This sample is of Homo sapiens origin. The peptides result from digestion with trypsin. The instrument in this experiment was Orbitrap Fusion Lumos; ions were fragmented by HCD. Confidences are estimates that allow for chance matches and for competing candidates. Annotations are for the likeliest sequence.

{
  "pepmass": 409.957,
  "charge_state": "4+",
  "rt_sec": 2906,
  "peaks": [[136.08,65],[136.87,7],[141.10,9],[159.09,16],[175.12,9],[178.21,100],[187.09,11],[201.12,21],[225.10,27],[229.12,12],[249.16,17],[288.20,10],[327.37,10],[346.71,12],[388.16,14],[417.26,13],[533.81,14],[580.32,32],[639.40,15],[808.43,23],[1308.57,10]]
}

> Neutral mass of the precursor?
The calculation (m/z − 1.00728) × 4 returns 1635.799 Da.

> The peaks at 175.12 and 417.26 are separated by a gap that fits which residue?
A gap of 242.14 fits lysine (K) with a diglycine remnant of ubiquitin, residue mass 242.14.

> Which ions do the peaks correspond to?
136.08	imm Y
580.32	y3
225.10	b2
808.43	y5
201.12	internal ID-CO
388.16	b3
417.26	y2
229.12	internal ID
175.12	y1

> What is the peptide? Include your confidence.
{"SHYQEAIDIYK(+114.04)R": 0.99}